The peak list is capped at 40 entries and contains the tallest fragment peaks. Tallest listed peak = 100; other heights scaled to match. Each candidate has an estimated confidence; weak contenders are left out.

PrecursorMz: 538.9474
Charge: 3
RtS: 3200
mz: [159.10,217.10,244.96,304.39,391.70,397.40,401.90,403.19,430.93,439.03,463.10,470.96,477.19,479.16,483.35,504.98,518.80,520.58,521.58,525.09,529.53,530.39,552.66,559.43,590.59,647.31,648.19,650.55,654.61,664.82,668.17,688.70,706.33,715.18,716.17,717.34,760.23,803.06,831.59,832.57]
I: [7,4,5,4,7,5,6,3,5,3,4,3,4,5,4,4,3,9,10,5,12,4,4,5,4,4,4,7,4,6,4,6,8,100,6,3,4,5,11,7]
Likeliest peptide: SVEYQLLNGGELHR
Conf.: 0.75
Measured neutral mass: 1613.820 Da
Interpreted peaks: y7^2 (391.70), y9^2 +LL (504.98), y12^2 +EYQ (715.18), b4 (479.16), a2 (159.10)

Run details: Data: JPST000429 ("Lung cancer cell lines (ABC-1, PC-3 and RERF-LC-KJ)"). Sample: Homo sapiens. Sample conditions: strain: RERF-LC-KJ; material: cells; health: lung adenocarcinoma. The proteins underwent trypsin digestion. Setup: LTQ Orbitrap, CID. MS2 resolution: low (0.5 m/z tolerance).